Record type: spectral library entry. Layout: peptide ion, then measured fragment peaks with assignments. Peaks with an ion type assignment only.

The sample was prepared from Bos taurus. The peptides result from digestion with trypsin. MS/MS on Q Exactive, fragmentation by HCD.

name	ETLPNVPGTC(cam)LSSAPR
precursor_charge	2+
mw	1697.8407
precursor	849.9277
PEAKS
1045.5096, Intensität 100 y10 | 212.1030, Intensität 30 int(PN) | 311.1708, Intensität 22 int(PNV) | 678.3424, Intensität 16 y13 2+ | 523.2569, Intensität 13 y10 2+ |
1355.6709, Intensität 12 y13 | 636.3339, Intensität 11 b6-H2O | 213.0871, Intensität 8 b2-H2O | 654.3505, Intensität 7 b6 | 326.1719, Intensität 5 b3-H2O |
1144.5784, Intensität 5 y11 | 790.3865, Intensität 4 y7 | 948.4556, Intensität 4 y9 | 734.8842, Intensität 4 y14 2+ | 572.7888, Intensität 3 y11 2+ |
272.1717, Intensität 3 y2 | 231.0962, Intensität 2 b2 | 325.1851, Intensität 2 int(LPN) | 215.1387, Intensität 2 int(TL) | 626.3524, Intensität 2 a6 |
1259.6144, Intensität 2 y12 isotope | 517.2726, Intensität 2 y5 | 537.2654, Intensität 2 b5-H2O | 555.2754, Intensität 2 b5 | 538.2542, Intensität 2 b5-NH3 |
841.4071, Intensität 2 p-NH3 2+ | 1258.6056, Intensität 2 y12 | 1028.4891, Intensität 2 y10-NH3 | 424.2535, Intensität 2 int(LPNV)
END
Assignment confidence: 0.99

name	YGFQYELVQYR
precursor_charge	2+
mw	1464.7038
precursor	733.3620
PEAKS
970.5014, Intensität 100 y7 | 807.4365, Intensität 63 y6 | 678.3953, Intensität 34 y5 | 1098.5623, Intensität 28 y8 | 466.2416, Intensität 28 y3 |
565.3106, Intensität 28 y4 | 221.0924, Intensität 19 b2 | 368.1601, Intensität 15 b3 | 1081.5364, Intensität 15 y8-NH3 | 338.1811, Intensität 14 y2 |
540.7755, Intensität 13 y8-H2O 2+ | 496.2164, Intensität 12 b4 | 175.1188, Intensität 12 y1 | 1302.6472, Intensität 11 y10
END
Assignment confidence: 0.99

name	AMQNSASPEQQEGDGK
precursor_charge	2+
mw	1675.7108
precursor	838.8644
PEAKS
987.4413, Intensität 100 y9 | 1074.4718, Intensität 65 y10 | 1145.5148, Intensität 28 y11 | 1232.5381, Intensität 25 y12 | 1346.5879, Intensität 19 y13 |
204.1347, Intensität 16 y2 | 376.1829, Intensität 15 y4 | 243.1091, Intensität 14 int(QN) | 505.2243, Intensität 13 y5 | 175.0905, Intensität 13 a2 |
728.8185, Intensität 13 y14-H2O 2+ | 203.0856, Intensität 11 b2 | 633.2856, Intensität 11 y6 | 331.1445, Intensität 11 b3 | 532.2181, Intensität 11 b5 |
673.2672, Intensität 8 b7-NH3 | 690.2909, Intensität 7 b7 | 761.3406, Intensität 7 y7 | 1056.4690, Intensität 7 y10-H2O | 585.2454, Intensität 6 b6-H2O |
969.4337, Intensität 6 y9-H2O | 445.1839, Intensität 6 b4 | 260.1067, Intensität 5 int(MQ) | 830.3466, Intensität 5 p-NH3 2+ | 515.1980, Intensität 5 b5-NH3 |
603.2544, Intensität 4 b6 | 616.2623, Intensität 4 y6-NH3 | 494.2265, Intensität 4 y9 2+ | 1215.5157, Intensität 4 y12-NH3 | 970.4126, Intensität 4 y9-NH3 |
890.3874, Intensität 4 y8 | 514.2101, Intensität 4 b5-H2O | 319.1622, Intensität 3 y3
END
Assignment confidence: 0.99

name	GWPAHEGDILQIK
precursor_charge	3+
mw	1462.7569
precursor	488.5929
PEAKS
147.1129, Intensität 100 y1 | 260.1966, Intensität 92 y2 | 216.1134, Intensität 82 a2 | 526.7917, Intensität 76 y9 2+ | 244.1082, Intensität 55 b2 |
610.8350, Intensität 42 y11 2+ | 786.4727, Intensität 39 y7 | 562.3068, Intensität 23 y10 2+ | 159.0910, Intensität 22 immonium W | 501.3425, Intensität 20 y4 |
407.5617, Intensität 16 y11 3+
END
Assignment confidence: 0.99